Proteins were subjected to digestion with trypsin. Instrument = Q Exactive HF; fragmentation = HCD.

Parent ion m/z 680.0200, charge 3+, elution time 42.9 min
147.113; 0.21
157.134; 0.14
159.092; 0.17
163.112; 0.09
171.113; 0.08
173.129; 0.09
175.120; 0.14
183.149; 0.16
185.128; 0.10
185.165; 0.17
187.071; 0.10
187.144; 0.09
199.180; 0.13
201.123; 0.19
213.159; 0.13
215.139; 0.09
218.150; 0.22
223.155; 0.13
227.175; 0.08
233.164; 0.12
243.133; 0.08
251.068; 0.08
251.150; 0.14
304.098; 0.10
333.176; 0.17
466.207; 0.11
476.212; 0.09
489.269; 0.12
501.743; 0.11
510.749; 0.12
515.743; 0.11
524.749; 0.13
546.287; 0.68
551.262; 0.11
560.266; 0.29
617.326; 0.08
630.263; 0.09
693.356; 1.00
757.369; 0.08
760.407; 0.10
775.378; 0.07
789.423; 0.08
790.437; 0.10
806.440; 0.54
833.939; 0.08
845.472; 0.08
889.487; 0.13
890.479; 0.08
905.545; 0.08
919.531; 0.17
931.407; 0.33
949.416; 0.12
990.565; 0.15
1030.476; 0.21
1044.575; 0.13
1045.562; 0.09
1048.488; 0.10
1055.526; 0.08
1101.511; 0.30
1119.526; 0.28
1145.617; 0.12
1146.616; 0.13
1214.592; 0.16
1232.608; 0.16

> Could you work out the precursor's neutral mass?
2037.038 Da, which is the difference m/z − 1.00728 multiplied by 3.

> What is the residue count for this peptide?
It contains 20 residues.

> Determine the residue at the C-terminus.
Lysine, written K.

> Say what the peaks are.
147.113 -> y1, 218.150 -> y2, 333.176 -> y3, 489.269 -> y5, 546.287 -> y6, 693.356 -> y7, 806.440 -> y8, 919.531 -> y9, 990.565 -> y10, 187.071 -> b2, 949.416 -> b9, 1048.488 -> b10, 524.749 -> b10(2+), 1119.526 -> b11, 560.266 -> b11(2+), 1232.608 -> b12, 201.123 -> y2-NH3, 630.263 -> b6-H2O, 931.407 -> b9-H2O, 466.207 -> b9-H2O(2+), 1030.476 -> b10-H2O, 515.743 -> b10-H2O(2+), 1055.526 -> b11-CH4SO, 1101.511 -> b11-H2O, 551.262 -> b11-H2O(2+), 1214.592 -> b12-H2O, 157.134 -> internal-AL-CO, 171.113 -> internal-VA, 185.128 -> internal-AL, 199.180 -> internal-LL-CO, 227.175 -> internal-LL

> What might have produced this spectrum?
EGAM[Oxidation]SRPFGVALLFGGVDAK
Estimated confidence: almost certain

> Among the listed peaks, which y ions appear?
y1, y2, y3, y5, y6, y7, y8, y9 and y10.

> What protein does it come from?
Proteasome subunit alpha type (pdam_00016066, A0A3M6TVJ9, Pocillopora damicornis), residues 130 to 149; the same sequence is also encoded elsewhere (other genes: 1).

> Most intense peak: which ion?
The peak at m/z 693.356 is y7: the last 7 residues (FGGVDAK), charge 1+.